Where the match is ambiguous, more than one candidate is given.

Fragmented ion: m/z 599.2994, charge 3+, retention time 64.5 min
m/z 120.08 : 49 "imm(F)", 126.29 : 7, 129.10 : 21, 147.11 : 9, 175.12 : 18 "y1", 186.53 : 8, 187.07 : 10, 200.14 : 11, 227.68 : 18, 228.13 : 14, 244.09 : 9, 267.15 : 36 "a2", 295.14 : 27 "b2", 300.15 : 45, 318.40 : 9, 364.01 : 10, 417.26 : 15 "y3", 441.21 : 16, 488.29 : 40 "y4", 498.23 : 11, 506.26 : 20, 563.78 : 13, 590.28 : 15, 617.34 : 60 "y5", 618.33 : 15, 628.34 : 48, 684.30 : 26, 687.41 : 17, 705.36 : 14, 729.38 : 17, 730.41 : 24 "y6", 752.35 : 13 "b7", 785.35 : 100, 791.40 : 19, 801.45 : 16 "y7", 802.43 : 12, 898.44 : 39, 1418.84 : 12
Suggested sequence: FFVADTANEALEAAK(+43.01)R [strong, 90%]
Mods: carbamylation on K15
Precursor error: -7.6 ppm
Share of listed intensity explained: 34%
Backbone bonds with an ion: 8 of 15
Source protein: Succinate--CoA ligase [GDP-forming] subunit beta, mitochondrial (SUCLG2, Q96I99)
Taxon: Homo sapiens
Residues whose order the peaks leave open: V3-A7, N8-E9, A14-K15

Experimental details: In terms of species, the sample is from Homo sapiens. Experimental condition: material: colon biopsy tissue; clinical group: severe ulcerative colitis; treatment: none (no infliximab history). Enzyme used for proteolysis: trypsin. Spectra were acquired by HCD fragmentation; the instrument was Orbitrap Exploris 480.